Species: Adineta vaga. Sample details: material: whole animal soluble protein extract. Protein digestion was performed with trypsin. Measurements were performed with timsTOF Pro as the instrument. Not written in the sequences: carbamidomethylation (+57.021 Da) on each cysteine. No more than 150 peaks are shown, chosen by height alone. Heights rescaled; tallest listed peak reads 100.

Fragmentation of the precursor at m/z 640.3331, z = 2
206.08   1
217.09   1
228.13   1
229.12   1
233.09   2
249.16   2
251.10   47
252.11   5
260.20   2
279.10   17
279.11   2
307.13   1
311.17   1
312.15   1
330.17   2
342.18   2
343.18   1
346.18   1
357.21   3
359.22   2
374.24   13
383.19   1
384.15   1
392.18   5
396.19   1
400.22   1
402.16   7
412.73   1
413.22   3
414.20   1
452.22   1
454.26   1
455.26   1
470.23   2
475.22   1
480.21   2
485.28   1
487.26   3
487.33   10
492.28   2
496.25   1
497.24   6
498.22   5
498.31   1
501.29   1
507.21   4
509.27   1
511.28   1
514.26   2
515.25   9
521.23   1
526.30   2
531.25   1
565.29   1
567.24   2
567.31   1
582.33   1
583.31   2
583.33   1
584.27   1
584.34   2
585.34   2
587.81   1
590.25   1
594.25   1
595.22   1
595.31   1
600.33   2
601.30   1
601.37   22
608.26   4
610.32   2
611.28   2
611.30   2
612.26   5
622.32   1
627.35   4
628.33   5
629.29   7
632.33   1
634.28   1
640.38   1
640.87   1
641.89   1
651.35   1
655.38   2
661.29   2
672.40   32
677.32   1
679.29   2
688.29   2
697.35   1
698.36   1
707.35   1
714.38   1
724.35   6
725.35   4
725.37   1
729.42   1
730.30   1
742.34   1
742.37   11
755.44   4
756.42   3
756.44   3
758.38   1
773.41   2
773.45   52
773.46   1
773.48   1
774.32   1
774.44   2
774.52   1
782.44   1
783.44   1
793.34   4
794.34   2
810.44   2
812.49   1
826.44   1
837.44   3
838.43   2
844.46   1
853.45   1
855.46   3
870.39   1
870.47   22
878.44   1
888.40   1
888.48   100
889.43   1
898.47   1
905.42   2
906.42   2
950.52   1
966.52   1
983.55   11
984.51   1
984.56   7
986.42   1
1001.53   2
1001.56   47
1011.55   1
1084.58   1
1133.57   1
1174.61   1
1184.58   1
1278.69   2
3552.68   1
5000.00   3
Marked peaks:
int NI 228.13
int LD 229.12
a2 251.10
y2 260.20
b2 279.10
int LDT-H2O 312.15
int LDT 330.17
int NIN 342.18
y3-NH3 357.21
y3 374.24
b3 392.18
int TANI 400.22
int DTAN 402.16
int ANIN 413.22
int NINI 455.26
y4 487.33
y9-H2O^2+ 492.28
y9^2+ 501.29
b4 507.21
y5-NH3 584.34
b5-H2O 590.25
y5 601.37
b5 608.26
y6-NH3 655.38
b6-H2O 661.29
y6 672.40
b6 679.29
y7-H2O 755.44
y7-NH3 756.42
y7-H2O iso1 756.44
y7 773.45
b7 793.34
b7 iso1 794.34
y8-H2O 870.47
y8 888.48
y9-H2O 983.55
y9-H2O iso1 984.56
y9 1001.56
Sequence: DYLDTANINIK
Conf.: 99%
Next best: none
Observed mass: 1278.652 Da
Order not shown by the fragments: D1-Y2, I10-K11